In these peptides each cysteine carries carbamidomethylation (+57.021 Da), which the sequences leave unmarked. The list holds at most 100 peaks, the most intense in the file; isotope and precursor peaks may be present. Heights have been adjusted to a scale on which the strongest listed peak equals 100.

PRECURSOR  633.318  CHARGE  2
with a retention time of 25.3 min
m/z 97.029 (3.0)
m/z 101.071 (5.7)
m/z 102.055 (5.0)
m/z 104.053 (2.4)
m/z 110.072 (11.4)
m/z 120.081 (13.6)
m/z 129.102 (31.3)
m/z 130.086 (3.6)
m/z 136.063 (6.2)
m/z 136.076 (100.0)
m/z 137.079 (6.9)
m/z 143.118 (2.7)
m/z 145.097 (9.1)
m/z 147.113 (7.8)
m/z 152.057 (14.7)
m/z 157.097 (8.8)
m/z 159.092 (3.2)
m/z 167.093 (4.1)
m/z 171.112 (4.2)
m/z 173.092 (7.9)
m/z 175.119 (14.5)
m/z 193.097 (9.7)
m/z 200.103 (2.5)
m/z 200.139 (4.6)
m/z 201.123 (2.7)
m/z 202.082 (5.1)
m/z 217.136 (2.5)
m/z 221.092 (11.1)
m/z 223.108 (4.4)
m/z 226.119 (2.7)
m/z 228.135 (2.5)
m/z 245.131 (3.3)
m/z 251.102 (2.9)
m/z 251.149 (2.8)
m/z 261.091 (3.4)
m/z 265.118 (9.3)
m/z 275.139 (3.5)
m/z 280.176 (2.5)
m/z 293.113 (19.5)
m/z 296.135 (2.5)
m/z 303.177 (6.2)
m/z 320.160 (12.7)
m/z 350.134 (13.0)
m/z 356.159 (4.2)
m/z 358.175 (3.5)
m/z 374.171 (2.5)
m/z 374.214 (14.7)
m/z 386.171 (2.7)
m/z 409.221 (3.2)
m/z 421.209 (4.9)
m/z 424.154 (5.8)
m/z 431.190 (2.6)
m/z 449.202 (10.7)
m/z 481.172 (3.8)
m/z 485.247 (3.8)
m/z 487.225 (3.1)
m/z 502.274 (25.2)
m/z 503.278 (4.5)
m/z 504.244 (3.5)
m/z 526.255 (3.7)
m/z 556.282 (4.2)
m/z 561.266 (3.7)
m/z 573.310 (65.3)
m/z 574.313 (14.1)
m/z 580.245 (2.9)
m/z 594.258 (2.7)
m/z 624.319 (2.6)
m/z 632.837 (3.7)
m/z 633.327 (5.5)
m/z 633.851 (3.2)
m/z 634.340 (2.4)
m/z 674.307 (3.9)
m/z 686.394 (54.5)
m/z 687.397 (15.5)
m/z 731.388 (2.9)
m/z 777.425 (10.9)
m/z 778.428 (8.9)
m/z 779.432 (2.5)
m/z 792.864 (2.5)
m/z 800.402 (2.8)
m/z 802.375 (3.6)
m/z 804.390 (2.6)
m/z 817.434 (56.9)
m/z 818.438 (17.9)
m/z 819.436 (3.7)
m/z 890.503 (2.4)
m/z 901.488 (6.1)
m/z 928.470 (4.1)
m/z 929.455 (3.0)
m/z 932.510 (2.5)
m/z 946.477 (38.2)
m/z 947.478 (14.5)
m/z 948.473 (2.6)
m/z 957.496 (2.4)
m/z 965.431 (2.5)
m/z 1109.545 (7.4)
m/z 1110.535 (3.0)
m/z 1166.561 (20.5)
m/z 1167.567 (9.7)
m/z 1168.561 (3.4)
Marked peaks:
* 175.119 = y1
* 303.177 = y2
* 374.214 = y3
* 502.274 = y4
* 573.310 = y5
* 686.394 = y6
* 817.434 = y7
* 409.221 = y7(2+)
* 946.477 = y8
* 1109.545 = y9
* 1166.561 = y10
* 157.097 = b2
* 320.160 = b3
* 449.202 = b4
* 580.245 = b5
* 485.247 = y4-NH3
* 556.282 = y5-NH3
* 800.402 = y7-NH3
* 928.470 = y8-H2O
* 929.455 = y8-NH3
* 431.190 = b4-H2O
* 129.102 = a2
* 421.209 = a4
* 624.319 = p-H2O(2+)
* 193.097 = internal GY-CO
* 200.103 = internal AQ
* 217.136 = internal ML-CO
* 221.092 = internal GY
* 245.131 = internal ML
* 261.091 = internal EM
* 265.118 = internal YE-CO
* 293.113 = internal YE
* 350.134 = internal GYE
* 424.154 = internal YEM
* 481.172 = internal GYEM
* 101.071 = Q immonium
* 102.055 = E immonium
* 104.053 = M immonium
* 136.076 = Y immonium
* 137.079 = Y immonium isotope
* 503.278 = y4 isotope
* 574.313 = y5 isotope
* 687.397 = y6 isotope
* 818.438 = y7 isotope
* 819.436 = y7 2nd isotope
* 947.478 = y8 isotope
* 948.473 = y8 2nd isotope
* 1167.567 = y10 isotope
* 1168.561 = y10 2nd isotope
Proposed peptide: VGYEMLAQAQR (very strong)
Elemental formula: C54H88N16O17S
Calculated mass: 1264.6234 Da
Matched intensity: 75%
Organism: Homo sapiens
Residues the ladder does not order: none

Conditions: Organism of origin: Homo sapiens. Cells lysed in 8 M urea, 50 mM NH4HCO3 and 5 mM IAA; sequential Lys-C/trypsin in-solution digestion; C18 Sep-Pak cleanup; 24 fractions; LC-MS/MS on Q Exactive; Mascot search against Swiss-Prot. Experimental condition: run type: fraction series; strain: Hep3B; material: cells; health: hepatocellular carcinoma; method: Q Exactive, data-dependent LC-MS/MS; fraction: fraction 6. Precursor fragmentation: HCD.